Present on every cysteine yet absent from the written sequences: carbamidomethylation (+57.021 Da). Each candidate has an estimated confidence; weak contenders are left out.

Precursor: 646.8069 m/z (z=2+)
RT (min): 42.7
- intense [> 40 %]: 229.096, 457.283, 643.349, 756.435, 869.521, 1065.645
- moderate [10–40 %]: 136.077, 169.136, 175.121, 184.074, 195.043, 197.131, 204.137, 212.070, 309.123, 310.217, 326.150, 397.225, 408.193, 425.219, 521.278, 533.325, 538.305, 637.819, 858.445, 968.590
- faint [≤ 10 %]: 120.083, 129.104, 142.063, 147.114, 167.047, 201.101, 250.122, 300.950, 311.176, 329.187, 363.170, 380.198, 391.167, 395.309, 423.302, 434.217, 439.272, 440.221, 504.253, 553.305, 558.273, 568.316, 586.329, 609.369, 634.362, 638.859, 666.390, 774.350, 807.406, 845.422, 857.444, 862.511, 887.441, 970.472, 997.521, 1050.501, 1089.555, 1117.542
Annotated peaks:
mz,ion
175.121,y1
558.273,y4
774.350,y6
887.441,y7
1050.501,y8
136.077,immonium Y
Rank 1: QNYLTDYGYR
Match confidence: 90%
PTMs: none
Theoretical neutral mass: 1291.5833 Da
Error: +12.3 ppm
Explained intensity: 5%
Cleavages seen: 5 of 9
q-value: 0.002
Source protein: GTPase Era (era, A0AAW9JWF4)
Protein positions: 286-295
Organism: Carnobacterium maltaromaticum
Observed mass: 1291.599 Da
Residues whose order the peaks leave open: Q1-N2, T5-D6, Y7-Y9
Probable second peptide in the scan: NNPVLIGEPGVGK/2 at m/z 647.37, with y1 147.114, y2 204.137, b2 229.096, b3 326.150, b4 425.219, y5 457.283, b5 538.305, y6 586.329, y7 643.349, y8 756.435, y9 869.521, y10 968.590, y11 1065.645

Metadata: Recorded for this sample: material: bacterial cells; medium: meat simulation medium; time: exponential growth phase. The protein sample was treated with trypsin for digestion. Instrument: Q Exactive HF-X, HCD.